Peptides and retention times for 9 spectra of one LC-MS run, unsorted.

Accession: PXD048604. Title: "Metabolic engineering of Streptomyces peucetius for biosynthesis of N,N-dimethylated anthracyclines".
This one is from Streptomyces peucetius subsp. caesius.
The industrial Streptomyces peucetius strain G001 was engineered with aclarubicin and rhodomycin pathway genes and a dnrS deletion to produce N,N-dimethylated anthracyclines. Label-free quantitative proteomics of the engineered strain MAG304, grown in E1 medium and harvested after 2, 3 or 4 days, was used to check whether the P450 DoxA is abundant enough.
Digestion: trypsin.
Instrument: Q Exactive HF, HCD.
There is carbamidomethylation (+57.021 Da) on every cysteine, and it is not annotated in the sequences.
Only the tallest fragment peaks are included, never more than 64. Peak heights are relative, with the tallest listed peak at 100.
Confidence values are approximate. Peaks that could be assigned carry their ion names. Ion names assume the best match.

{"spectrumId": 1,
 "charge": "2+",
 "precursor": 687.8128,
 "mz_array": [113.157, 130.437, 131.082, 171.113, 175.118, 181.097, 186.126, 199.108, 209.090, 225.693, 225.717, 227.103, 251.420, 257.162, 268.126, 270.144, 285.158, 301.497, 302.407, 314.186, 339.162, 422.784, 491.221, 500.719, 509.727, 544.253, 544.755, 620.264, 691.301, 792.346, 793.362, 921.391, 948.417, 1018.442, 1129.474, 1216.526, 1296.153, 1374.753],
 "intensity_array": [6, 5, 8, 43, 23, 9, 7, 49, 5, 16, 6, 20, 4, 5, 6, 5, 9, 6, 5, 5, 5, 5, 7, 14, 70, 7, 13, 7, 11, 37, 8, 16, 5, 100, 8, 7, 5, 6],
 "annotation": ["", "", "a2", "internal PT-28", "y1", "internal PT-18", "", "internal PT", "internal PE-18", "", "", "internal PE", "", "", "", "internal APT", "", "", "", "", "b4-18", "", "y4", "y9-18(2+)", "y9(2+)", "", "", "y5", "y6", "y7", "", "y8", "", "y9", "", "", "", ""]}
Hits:
1. SAPTPETAENSDR: 0.99
RT (min): 18.9

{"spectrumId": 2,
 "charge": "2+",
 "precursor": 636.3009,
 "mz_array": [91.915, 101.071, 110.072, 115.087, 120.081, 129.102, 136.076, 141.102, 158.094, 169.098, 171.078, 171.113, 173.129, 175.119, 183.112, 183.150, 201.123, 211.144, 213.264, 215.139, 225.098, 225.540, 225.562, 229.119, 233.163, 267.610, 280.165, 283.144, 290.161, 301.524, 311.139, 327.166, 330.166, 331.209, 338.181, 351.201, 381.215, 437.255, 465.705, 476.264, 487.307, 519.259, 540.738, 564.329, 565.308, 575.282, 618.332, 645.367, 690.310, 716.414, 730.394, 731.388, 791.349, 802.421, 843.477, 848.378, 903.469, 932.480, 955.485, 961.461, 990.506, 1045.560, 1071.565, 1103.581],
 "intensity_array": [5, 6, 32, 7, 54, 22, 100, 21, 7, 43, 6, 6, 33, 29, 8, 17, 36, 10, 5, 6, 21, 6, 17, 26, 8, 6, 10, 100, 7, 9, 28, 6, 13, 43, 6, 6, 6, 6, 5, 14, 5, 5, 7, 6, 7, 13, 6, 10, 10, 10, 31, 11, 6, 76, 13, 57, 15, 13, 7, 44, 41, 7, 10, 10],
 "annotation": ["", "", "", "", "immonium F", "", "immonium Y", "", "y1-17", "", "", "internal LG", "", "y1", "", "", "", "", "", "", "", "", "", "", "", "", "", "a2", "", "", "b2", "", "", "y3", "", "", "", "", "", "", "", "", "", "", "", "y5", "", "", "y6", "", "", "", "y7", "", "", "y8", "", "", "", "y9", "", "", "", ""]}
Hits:
1. YFLGTDEDGVR: 0.99
RT (min): 39.1

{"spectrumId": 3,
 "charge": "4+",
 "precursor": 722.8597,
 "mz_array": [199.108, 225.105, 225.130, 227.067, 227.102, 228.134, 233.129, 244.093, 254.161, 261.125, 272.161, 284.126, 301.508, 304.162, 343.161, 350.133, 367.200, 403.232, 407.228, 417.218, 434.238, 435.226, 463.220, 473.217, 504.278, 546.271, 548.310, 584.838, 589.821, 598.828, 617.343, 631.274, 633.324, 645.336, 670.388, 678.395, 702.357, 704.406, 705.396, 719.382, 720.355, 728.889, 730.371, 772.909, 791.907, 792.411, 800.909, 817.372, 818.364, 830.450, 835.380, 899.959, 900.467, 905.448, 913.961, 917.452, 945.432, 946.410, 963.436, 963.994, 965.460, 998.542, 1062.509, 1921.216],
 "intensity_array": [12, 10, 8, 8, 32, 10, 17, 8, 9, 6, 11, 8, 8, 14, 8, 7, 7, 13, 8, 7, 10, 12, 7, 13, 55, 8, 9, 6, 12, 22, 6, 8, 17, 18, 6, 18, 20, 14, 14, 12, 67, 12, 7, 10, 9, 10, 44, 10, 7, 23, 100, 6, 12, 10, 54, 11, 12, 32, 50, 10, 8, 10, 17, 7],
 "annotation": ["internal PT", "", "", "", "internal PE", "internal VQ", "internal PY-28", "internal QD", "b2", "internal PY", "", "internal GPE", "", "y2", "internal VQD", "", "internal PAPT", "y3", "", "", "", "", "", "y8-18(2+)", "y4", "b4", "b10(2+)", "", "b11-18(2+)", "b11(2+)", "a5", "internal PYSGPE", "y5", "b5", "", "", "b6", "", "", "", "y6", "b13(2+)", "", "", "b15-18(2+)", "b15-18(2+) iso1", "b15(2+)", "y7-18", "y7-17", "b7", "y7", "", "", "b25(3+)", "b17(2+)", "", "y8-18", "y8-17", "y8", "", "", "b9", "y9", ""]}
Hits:
1. RPEYVGKPAPTPYSGPEVQDSETVER: 0.99
RT (min): 32.1

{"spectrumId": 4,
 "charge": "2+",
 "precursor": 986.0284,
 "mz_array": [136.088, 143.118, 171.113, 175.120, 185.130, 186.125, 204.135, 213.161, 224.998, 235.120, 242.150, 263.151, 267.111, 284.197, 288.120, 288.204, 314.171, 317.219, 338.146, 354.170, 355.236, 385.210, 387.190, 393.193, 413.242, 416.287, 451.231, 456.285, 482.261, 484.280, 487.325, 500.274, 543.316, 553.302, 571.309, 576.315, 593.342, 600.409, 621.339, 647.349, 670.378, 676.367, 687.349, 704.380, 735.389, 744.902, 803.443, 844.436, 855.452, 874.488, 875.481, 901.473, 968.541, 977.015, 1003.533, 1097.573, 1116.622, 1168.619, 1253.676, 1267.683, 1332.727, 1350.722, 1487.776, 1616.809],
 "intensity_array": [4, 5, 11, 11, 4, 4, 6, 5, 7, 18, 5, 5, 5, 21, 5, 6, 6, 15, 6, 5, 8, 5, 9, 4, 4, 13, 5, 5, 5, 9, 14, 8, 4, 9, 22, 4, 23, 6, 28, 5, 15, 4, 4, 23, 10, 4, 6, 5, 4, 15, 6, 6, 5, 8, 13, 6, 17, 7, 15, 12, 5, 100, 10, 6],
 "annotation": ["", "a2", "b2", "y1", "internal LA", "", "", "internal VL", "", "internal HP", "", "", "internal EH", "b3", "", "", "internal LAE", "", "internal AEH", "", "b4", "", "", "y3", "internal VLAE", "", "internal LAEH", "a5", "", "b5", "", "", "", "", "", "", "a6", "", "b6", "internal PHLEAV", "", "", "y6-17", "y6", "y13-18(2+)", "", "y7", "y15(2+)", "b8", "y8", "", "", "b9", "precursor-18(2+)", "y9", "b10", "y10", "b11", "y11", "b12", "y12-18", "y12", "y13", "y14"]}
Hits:
1. AVLAEHPHLEAVPTLSMR: 0.99
RT (min): 44.1

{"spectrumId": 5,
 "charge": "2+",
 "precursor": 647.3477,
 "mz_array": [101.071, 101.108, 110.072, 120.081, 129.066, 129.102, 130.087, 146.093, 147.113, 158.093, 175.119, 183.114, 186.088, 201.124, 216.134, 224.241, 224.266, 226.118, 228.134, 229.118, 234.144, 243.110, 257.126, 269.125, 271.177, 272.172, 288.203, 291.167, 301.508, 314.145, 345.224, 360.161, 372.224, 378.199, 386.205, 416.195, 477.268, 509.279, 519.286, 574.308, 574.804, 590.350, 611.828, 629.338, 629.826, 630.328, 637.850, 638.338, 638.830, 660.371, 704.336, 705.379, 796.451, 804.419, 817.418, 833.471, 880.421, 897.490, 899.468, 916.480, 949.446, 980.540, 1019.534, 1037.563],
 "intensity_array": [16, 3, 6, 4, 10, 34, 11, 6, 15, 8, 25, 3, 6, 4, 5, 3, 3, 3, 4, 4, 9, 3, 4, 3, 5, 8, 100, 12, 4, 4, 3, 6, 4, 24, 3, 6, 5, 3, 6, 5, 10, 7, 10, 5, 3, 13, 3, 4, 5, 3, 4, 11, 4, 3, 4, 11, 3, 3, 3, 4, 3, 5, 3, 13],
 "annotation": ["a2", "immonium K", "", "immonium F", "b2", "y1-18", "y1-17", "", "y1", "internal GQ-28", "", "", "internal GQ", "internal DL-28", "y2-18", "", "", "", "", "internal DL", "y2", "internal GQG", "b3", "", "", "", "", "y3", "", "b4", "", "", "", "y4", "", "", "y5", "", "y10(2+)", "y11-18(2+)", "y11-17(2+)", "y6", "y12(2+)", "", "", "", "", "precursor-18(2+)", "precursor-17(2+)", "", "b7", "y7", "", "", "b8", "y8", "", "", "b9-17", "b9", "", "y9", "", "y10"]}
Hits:
1. AGQGFKDLVSGSK: 0.99
RT (min): 31.3

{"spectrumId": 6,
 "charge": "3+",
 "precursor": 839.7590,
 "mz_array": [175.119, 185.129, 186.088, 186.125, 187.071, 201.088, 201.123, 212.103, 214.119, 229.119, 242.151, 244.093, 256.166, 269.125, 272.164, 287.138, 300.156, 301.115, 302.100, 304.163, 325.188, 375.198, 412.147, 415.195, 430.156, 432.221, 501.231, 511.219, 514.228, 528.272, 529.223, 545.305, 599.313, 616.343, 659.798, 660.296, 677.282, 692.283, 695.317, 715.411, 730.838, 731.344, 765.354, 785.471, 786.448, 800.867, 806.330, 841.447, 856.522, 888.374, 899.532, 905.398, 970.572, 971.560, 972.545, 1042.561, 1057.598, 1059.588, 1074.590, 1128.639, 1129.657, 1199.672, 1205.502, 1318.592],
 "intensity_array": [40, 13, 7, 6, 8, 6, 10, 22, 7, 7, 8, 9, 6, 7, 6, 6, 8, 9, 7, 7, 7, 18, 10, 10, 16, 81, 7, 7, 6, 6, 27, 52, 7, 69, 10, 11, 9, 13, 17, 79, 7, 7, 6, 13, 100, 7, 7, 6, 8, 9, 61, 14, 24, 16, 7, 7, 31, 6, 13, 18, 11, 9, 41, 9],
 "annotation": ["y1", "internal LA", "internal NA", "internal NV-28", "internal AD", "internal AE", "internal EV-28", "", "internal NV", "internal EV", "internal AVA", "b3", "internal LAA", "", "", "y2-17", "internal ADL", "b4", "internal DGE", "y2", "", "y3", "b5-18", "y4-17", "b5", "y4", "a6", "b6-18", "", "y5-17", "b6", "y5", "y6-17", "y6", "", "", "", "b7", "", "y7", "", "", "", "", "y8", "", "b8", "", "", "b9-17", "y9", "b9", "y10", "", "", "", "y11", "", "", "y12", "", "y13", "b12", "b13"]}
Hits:
1. GADGEVYNVNADLAASALAVALGAER: 0.99
RT (min): 66.8

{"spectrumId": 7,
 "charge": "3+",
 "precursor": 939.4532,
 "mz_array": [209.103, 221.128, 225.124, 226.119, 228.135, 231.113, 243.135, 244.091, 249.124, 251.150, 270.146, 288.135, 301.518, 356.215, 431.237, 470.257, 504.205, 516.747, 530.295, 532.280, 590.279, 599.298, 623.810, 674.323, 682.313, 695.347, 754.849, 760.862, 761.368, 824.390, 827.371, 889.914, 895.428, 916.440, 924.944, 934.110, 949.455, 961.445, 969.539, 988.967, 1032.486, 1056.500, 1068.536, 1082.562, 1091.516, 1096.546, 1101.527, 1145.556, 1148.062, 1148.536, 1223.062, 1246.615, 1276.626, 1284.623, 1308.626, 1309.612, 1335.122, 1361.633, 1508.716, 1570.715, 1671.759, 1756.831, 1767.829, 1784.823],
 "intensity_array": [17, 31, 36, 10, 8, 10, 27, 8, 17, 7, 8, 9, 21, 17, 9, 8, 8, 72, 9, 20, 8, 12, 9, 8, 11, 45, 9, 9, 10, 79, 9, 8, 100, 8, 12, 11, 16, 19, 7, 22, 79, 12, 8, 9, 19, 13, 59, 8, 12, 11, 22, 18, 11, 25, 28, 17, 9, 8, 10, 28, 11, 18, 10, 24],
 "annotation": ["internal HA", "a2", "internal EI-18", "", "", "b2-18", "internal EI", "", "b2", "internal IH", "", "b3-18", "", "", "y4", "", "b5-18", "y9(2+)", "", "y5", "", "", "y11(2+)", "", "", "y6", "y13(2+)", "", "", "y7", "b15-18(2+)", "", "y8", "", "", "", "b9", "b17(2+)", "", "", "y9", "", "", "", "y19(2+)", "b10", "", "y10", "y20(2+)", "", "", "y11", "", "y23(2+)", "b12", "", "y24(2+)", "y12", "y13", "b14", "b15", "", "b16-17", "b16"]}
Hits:
1. FTGSEIASRFPDFDTIHAEYTGQRA: 0.99
RT (min): 53.1

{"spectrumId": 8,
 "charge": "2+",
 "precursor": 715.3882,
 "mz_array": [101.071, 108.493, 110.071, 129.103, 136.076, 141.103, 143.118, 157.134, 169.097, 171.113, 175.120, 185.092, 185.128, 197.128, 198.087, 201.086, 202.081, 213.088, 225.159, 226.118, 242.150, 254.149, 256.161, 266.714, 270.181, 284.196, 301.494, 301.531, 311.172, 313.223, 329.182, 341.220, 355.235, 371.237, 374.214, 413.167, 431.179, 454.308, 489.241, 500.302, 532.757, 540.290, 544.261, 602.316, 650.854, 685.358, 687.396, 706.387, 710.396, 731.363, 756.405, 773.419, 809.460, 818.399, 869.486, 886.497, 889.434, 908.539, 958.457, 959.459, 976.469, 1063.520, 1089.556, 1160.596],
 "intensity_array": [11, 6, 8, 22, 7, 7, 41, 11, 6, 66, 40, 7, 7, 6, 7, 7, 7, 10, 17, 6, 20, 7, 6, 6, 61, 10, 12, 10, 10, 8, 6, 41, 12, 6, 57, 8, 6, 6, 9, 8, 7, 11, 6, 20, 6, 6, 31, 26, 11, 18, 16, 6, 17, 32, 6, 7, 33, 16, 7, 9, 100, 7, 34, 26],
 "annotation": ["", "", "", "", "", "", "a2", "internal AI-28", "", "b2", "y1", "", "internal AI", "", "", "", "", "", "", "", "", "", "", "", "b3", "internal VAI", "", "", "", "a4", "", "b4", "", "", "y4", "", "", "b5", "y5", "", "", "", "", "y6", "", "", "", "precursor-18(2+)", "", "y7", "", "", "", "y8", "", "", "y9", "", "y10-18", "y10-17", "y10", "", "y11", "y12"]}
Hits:
1. AVVAISASELDAGAR: 0.99
RT (min): 42.4

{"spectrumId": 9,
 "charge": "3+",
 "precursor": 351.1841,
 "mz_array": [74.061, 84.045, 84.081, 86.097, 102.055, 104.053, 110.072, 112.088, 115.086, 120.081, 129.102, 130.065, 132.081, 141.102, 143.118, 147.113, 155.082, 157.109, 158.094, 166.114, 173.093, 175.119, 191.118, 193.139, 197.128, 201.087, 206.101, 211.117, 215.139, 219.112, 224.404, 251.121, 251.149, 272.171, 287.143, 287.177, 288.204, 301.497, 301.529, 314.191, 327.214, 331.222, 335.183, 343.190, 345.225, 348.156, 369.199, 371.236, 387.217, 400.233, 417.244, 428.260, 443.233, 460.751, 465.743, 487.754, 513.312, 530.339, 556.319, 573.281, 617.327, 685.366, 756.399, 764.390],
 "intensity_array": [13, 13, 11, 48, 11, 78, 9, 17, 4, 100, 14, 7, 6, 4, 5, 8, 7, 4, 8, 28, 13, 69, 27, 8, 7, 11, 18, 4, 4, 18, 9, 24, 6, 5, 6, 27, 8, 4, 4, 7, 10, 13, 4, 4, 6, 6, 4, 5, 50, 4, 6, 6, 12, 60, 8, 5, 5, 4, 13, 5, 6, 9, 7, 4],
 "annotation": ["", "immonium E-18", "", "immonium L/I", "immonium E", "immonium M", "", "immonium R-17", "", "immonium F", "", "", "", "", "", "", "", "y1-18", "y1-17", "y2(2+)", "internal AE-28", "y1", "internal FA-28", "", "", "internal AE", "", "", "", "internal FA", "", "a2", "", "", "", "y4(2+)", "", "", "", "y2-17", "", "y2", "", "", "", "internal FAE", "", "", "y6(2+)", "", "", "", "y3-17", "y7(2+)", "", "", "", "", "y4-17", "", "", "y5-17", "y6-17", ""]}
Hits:
1. MFAEIERR: 0.99
RT (min): 29.7